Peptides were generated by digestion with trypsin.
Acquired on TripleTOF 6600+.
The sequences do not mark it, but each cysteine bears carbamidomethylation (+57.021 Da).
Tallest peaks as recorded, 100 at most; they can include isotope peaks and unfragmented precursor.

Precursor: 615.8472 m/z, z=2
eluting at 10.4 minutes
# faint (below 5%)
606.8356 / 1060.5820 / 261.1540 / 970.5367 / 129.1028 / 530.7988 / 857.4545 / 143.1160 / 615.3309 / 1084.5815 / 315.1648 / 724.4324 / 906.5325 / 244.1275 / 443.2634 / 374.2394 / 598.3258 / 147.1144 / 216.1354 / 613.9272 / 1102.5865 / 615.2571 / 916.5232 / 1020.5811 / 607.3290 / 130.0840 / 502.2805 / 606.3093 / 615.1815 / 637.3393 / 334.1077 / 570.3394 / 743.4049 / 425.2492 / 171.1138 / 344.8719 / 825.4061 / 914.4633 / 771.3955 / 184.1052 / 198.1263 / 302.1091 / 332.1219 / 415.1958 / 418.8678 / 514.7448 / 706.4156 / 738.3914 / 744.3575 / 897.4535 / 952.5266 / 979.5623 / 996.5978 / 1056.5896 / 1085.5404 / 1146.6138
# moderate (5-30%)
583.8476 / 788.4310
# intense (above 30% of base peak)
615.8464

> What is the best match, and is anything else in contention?
GLGSKPM(+15.99)GLINK (high)

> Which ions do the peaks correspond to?
615.8464 = p 2+, 583.8476 = p-CH4SO 2+, 788.4310 = y7, 606.8356 = p-H2O 2+, 1060.5820 = y10, 261.1540 = y2, 970.5367 = b10, 129.1028 = y1-H2O, 530.7988 = y10 2+, 857.4545 = b9, 143.1160 = a2, 1084.5815 = b11, 315.1648 = b4, 724.4324 = y7-CH4SO, 244.1275 = y2-NH3, 443.2634 = b5, 374.2394 = y3, 147.1144 = y1, 216.1354 = int(SK), 916.5232 = y8, 1020.5811 = b11-CH4SO, 607.3290 = p-NH3 2+, 130.0840 = y1-NH3, 502.2805 = y9 2+, 425.2492 = b5-H2O, 171.1138 = b2, 771.3955 = y7-NH3, 744.3575 = b8, 952.5266 = b10-H2O, 1056.5896 = a11

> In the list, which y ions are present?
y1, y2, y3, y7, y8, y9 and y10.

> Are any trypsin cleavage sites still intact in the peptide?
The peptide contains none.

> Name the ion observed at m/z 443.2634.
Ion: b5. m/z: 443.2634. Corresponds to the first 5 residues (GLGSK), charge 1+.

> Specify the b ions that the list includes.
b2, b4, b5, b8, b9, b10 and b11.